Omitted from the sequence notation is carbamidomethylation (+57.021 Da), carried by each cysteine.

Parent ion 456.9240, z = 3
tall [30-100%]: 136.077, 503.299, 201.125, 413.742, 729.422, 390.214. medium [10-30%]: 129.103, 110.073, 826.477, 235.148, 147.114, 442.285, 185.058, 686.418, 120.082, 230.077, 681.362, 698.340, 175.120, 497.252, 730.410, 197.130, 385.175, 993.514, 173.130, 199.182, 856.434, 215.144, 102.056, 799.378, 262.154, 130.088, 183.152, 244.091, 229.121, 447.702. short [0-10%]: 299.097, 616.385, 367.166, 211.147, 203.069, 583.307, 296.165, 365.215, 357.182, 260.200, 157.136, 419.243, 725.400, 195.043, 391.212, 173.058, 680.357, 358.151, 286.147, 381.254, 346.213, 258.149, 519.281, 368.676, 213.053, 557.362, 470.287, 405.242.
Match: DNSILPPLDKEK
Match probability: 99%
Modified residues: none; Molecular formula: C60H101N15O21; Theoretical neutral mass: 1367.7296 Da; Precursor error: +15.0 ppm; Explained intensity: 23%; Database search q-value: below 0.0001; Observed mass: 1367.750 Da
Ions assigned:
102.056 → imm. E
129.103 → y1-H2O
130.088 → y1-NH3
147.114 → y1
213.053 → b2-NH3
230.077 → b2
258.149 → y2-H2O
365.215 → y6^2
413.742 → y7^2
470.287 → y8^2
519.281 → y4
729.422 → y6
826.477 → y7

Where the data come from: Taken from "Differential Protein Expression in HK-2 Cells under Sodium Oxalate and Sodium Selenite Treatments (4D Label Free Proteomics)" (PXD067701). Sample from Homo sapiens. Recorded for this sample: strain: HK-2; material: cells. Protein digestion was performed with trypsin. Acquisition details: instrument Q Exactive, fragmentation HCD.